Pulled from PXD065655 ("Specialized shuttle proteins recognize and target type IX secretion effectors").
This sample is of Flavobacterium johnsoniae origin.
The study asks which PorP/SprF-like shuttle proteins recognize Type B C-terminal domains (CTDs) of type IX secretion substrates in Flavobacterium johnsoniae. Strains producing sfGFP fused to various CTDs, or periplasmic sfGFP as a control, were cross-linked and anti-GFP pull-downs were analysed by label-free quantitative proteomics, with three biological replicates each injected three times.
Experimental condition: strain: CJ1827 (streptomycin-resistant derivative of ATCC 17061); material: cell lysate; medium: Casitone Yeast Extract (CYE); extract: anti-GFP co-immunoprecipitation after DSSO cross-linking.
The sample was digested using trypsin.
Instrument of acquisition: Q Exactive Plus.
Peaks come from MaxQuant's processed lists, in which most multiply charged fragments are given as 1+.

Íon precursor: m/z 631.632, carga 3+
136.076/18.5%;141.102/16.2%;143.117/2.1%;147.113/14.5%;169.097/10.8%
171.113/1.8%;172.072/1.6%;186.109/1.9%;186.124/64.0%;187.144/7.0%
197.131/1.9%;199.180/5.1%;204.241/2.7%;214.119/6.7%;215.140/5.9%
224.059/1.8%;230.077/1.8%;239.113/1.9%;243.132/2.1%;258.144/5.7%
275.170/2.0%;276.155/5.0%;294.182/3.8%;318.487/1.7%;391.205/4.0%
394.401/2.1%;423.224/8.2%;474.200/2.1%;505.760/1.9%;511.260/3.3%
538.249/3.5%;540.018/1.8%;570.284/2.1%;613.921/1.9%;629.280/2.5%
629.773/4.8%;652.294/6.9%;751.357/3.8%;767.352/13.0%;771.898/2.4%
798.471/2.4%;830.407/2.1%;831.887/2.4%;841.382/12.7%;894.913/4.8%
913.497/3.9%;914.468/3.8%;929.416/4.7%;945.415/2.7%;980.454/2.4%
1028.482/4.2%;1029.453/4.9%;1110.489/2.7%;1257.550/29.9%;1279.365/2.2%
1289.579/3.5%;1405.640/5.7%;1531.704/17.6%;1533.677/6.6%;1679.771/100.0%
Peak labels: y1+ +K at 147.113; y2+ +E at 276.155; y3+ +F at 423.224; y4+ +D at 538.249; y5+ +N at 652.294; y6+ +V at 751.357; y8+ +DY at 1029.453; y10+ +PY at 1289.579; y13+ +FSR at 1679.771; b2+ +NV at 214.119; y2-H2O+ at 258.144; a2+ at 186.124; int. ND at 230.077; Y immonium at 136.076
Suggested sequence: NVFSRPYDYVNDFEK
Confidence in the match: very high
Modified residues: none; Explained intensity: 53%; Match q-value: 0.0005; Organism: Flavobacterium johnsoniae